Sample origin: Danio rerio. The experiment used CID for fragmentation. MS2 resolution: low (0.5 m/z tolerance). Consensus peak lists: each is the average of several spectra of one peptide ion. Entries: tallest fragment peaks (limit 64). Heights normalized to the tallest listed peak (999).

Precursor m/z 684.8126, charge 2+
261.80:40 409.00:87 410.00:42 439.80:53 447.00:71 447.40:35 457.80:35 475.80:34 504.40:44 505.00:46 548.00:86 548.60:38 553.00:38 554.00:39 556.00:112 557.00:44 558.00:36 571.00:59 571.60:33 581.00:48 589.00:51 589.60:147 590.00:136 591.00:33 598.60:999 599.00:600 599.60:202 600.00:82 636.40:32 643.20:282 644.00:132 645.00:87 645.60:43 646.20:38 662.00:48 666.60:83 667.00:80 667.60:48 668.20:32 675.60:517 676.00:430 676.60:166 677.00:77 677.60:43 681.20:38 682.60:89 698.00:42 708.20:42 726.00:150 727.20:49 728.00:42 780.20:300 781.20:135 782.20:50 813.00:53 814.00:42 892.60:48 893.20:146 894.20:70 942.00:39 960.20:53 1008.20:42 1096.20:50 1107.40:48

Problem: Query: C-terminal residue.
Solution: Arginine, symbol R.

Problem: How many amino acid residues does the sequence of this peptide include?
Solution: 12 residues.

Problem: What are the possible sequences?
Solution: {"GDTSDLHSFFSR": 0.99}

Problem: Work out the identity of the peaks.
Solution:
409.00: y3
556.00: y4
643.20: y5
780.20: y6
893.20: y7
1008.20: y8
548.00: y9++
598.60: y10++
589.00: b6
726.00: b7
813.00: b8
960.20: b9
1107.40: b10
589.60: y10-H2O++
571.00: b6-H2O
708.20: b7-H2O
675.60: precursor-H2O++
557.00: y4 isotope
781.20: y6 isotope
894.20: y7 isotope